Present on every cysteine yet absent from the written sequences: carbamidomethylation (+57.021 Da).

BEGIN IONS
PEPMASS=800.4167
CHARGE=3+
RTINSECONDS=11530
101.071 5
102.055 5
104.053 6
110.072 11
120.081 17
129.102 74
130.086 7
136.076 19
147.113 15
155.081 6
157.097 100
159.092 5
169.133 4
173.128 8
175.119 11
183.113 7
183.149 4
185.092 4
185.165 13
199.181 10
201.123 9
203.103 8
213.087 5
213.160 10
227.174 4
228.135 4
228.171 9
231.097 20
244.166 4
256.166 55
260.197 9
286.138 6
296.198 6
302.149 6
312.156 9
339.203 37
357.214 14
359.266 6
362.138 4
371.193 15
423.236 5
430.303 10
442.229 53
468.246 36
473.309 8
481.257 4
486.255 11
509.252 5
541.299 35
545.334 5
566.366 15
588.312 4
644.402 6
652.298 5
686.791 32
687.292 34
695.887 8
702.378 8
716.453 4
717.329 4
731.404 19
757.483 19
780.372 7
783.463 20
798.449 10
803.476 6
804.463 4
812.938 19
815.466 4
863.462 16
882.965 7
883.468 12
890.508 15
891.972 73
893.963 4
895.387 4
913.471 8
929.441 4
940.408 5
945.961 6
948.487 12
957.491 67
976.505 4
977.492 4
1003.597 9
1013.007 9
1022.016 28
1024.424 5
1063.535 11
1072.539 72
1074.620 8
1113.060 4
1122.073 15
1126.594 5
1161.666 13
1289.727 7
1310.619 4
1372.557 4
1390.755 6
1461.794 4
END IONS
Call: (carb)-LVTEMGTYATQSALSSSRPTKK, probability 99%
Chemical formula: C101H171N29O36S
Intensity explained: 64%
Backbone bonds with an ion: 17 of 21
Protein's organism: Homo sapiens
What each peak is: imm Q 101.07; imm E 102.06; imm M 104.05; a1 129.10; y1-NH3 130.09; imm Y 136.08; y1 147.11; b1 157.10; internal VT-CO 173.13; internal VT-H2O 183.11; internal VT 201.12; internal TE-CO 203.10; internal TE-H2O 213.09; a2 228.17; internal TE 231.10; b2 256.17; b3-H2O 339.20; b3 357.21; internal TEM 362.14; b4-H2O 468.25; y4 473.31; b4 486.26; y13++ 695.89; y14++ 731.40; y7 803.48; y15++ 812.94; y16++ 863.46; y17-H2O++ 882.97; y17-NH3++ 883.47; y8 890.51; y17++ 891.97; y18-H2O++ 948.49; y18++ 957.49; y9 1003.60; y19-H2O++ 1013.01; y19++ 1022.02; y20-H2O++ 1063.54; y20++ 1072.54; y10 1074.62; y21-H2O++ 1113.06; y21++ 1122.07; y11 1161.67; y12 1289.73; y13 1390.76; y14 1461.79

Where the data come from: Species: Homo sapiens. For digestion, trypsin was used. Tandem mass spectra were obtained by HCD.